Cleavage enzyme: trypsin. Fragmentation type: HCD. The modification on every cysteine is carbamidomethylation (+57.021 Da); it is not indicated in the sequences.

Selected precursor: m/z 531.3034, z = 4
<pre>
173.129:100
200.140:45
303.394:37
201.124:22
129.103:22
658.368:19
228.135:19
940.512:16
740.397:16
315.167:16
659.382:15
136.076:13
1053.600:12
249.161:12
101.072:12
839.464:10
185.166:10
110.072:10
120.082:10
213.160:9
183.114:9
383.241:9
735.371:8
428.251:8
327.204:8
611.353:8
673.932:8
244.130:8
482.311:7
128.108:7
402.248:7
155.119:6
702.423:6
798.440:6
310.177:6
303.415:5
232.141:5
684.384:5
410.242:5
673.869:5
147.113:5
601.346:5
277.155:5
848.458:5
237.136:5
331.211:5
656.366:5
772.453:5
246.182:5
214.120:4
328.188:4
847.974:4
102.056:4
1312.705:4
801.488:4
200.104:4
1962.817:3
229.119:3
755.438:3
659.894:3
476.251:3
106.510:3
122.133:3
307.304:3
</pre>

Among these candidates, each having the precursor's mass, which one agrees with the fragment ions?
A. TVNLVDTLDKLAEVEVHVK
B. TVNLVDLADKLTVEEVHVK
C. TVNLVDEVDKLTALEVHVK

TVNLVDLADKLTVEEVHVK, option B.

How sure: secure
Peak identities: y1 (147.113), y2 (246.182), y3 (383.241), y4 (482.311), y5 (611.353), y6 (740.397), y7 (839.464), y8 (940.512), y9 (1053.600), y12 2+ (684.384), y14 2+ (798.440), y15 2+ (847.974), b2 (201.124), b3 (315.167), b4 (428.251), b7 (755.438), y1-H2O (129.103), b2-H2O (183.114), b4-H2O (410.242), a2 (173.129), internal-LV-CO (185.166), internal-NL-CO (200.140), internal-LV (213.160), internal-VN (214.120), internal-NL (228.135), internal-DL (229.119), internal-VH (237.136), internal-DK (244.130), internal-VNL (327.204), internal-LVD (328.188), imm. E (102.056), imm. H (110.072)